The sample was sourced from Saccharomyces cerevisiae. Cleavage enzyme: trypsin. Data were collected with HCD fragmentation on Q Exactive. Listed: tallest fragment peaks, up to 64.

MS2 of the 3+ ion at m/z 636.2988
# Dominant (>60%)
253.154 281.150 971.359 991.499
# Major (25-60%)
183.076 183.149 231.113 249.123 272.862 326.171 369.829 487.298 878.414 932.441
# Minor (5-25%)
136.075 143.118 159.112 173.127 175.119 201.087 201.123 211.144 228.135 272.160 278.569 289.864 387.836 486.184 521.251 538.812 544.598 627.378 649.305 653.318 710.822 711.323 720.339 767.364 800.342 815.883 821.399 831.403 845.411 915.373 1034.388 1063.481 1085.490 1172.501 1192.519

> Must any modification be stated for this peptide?
No, nothing to report.

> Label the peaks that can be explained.
175.119 (y1 +R), 487.298 (y4 +PSK), 845.411 (y7 +DEN), 932.441 (y8 +S), 1063.481 (y9 +M), 1192.519 (y10 +E), 710.822 (y12^2 +DI), 767.364 (y13^2 +L), 815.883 (y14^2 +P), 249.123 (a2), 711.323 (y12^2 iso1)

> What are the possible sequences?
EFPLDIEMSDENPSKR, probability 0.99

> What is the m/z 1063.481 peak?
That peak, m/z 1063.481, is y9: the last 9 residues (MSDENPSKR), charge 1+.

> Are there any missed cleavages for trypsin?
Total missed: 1 (after K15).

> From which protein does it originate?
GTPase-activating protein BEM2/IPL2 (BEM2, P39960), residues 1667 to 1682.